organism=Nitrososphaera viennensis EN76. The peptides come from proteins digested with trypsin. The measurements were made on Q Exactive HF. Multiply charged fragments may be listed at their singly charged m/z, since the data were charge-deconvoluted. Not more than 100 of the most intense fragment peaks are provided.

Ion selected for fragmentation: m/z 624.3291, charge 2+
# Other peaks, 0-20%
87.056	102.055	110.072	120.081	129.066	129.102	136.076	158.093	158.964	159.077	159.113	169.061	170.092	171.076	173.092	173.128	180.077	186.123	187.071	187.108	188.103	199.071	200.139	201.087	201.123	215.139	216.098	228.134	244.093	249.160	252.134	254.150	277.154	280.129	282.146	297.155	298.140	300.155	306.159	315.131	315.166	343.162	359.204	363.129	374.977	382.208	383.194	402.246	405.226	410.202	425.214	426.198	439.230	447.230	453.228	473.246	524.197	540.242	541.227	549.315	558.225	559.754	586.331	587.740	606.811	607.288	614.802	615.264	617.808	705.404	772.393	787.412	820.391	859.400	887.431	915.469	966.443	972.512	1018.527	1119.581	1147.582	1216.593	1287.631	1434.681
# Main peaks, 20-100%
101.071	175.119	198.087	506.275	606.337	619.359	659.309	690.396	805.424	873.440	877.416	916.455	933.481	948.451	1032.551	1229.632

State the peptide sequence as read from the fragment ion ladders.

Charge 2+ and m/z 624.3291 put the neutral mass of the precursor at 1246.644 Da.

The y series goes from the C-terminus, and its starting value is water plus a proton (19.018):
y1 175.119: +156.101 = R
y2 306.159: +131.040 = M
y3 405.226: +99.067 = V
y4 506.275: +101.049 = T
y5 619.359: +113.084 = L/I
y6 690.396: +71.037 = A
y7 805.424: +115.028 = D
y8 933.481: +128.057 = Q
y9 1032.551: +99.070 = V
y10 1119.581: +87.030 = S
From the final y ion to the whole peptide (MH+): 128.07 = Q

Reading the b ions from the N-terminus, with a proton (1.007) as the start:
b2 216.098: +215.091 = a gap that fits N + T, or Q + S (order open)
b3 315.166: +99.068 = V

This spectrum was matched to QSVQDAITVMR, which has a computed mass of 1246.634 Da. These steps cannot tell L from I.

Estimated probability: 0.90
Annotated peaks: y8 933.48; y7 805.42; y6 690.40; y4 506.28; y9 1032.55; y5 619.36; y1 175.12; b2-H2O 198.09; a1 101.07; y8-NH3 916.46; b3-H2O 297.16; b2 216.10; b5-NH3 541.23; y8-H2O 915.47; y10 1119.58; int(DA) 187.07; b3 315.17; int(QD) 244.09; int(TV-CO) 173.13; y2 306.16; a2 188.10; y3 405.23; b5-H2O 540.24; int(VQ) 228.13; b3-NH3 298.14; int(DAI) 300.16; b2-NH3 199.07; b4-H2O 425.21; int(QDA) 315.13; b4-NH3 426.20; int(TV) 201.12; int(SV-CO) 159.11; int(VQD) 343.16; y1-NH3 158.09; int(IT) 215.14; int(DA-CO) 159.08; int(SV) 187.11; int(VQ-CO) 200.14; y7-H2O 787.41